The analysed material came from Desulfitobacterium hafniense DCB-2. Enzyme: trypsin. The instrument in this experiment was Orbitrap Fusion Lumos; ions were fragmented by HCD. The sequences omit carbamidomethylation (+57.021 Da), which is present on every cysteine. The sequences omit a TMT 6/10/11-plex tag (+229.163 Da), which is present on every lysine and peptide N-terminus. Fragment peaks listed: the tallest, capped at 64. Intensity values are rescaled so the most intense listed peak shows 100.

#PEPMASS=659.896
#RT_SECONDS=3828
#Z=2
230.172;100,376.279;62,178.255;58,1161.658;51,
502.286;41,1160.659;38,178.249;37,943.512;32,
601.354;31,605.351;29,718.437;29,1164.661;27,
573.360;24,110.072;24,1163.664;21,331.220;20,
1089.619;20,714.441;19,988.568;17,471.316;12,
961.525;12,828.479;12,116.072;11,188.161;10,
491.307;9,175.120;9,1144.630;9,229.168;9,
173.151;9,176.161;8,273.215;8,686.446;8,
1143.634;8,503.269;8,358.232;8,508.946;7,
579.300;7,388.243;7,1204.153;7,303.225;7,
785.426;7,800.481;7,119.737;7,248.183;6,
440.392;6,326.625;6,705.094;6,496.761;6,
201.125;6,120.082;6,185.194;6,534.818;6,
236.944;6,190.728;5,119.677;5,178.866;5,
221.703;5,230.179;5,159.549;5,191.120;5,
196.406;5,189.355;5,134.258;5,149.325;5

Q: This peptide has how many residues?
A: Its length is 8 residues.

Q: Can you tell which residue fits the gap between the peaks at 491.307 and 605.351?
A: The residue matching the gap of 114.044 is asparagine (N), residue mass 114.043.

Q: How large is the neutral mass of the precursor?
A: A neutral mass of 1317.777 Da follows from (m/z − 1.00728) × 2.

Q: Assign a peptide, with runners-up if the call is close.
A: TGNVINDK
Confidence in the match: 99%
Not ruled out: none

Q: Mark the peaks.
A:
376.279,y1 +K
491.307,y2 +D
605.351,y3 +N
718.437,y4 +I
988.568,y7 +GNV
331.220,b1 +T
388.243,b2 +G
502.286,b3 +N
601.354,b4 +V
714.441,b5 +I
828.479,b6 +N
943.512,b7 +D
800.481,y5-17
303.225,a1
573.360,a4
686.446,a5
230.172,whole tag

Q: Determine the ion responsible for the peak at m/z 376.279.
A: That peak, m/z 376.279, is y1: the last residue (K), charge 1+.

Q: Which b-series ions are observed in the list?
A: b1, b2, b3, b4, b5, b6 and b7.

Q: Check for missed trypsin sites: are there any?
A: None.

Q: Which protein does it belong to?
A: Cupin 2 conserved barrel domain protein (Dhaf_4683, B8FXS9), residues 109 to 116.